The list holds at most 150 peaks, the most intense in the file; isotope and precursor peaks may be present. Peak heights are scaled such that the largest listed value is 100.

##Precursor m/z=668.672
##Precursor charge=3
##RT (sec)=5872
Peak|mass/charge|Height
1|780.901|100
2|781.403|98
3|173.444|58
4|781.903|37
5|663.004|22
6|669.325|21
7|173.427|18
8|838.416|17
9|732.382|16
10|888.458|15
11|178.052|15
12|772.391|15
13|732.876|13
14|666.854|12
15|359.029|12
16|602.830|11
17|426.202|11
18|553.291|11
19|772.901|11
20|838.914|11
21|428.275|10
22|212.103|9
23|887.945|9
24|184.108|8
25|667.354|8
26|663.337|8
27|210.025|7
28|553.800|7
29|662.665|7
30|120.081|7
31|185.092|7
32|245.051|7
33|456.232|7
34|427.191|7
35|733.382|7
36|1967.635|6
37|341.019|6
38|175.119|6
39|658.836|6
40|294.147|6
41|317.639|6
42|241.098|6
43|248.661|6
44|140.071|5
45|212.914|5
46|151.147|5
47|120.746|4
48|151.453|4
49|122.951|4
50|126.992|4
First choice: QTVDPMQVSFNTLDRPR
Confidence: 0.99
Chemical formula: C85H138N26O28S
Theoretical neutral mass: 2002.9895 Da
Intensity explained: 59%
Backbone bonds with an ion: 9 of 16
From protein: ATP-dependent RNA helicase TDRD9 (Tdrd9, Q14BI7)
Residues: 878-894
Organism: Mus musculus
Neutral mass: 2002.994 Da
Peak assignments: 120.081 F immonium | 175.119 y1 | 212.103 b2-H2O | 426.202 b4-H2O | 428.275 y3 | 553.291 y9^2 | 602.830 y10^2 | 662.665 precursor-H2O^3 | 663.004 precursor-NH3^3 | 663.337 precursor-NH3^3 M+1 | 666.854 y11^2 | 667.354 y11^2 M+1 | 732.382 y12^2 | 772.391 y13-NH3^2 | 780.901 y13^2 | 781.403 y13^2 M+1 | 781.903 y13^2 M+2 | 838.416 y14^2 | 838.914 y14^2 M+1 | 887.945 y15^2

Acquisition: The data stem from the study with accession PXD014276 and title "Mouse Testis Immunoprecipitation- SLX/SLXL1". Material from Mus musculus was analysed. Experimental condition: material: testis lysate; treatment: SLX/SLXL1 antibody immunoprecipitation. The protease used was trypsin. How were the ions fragmented? By HCD.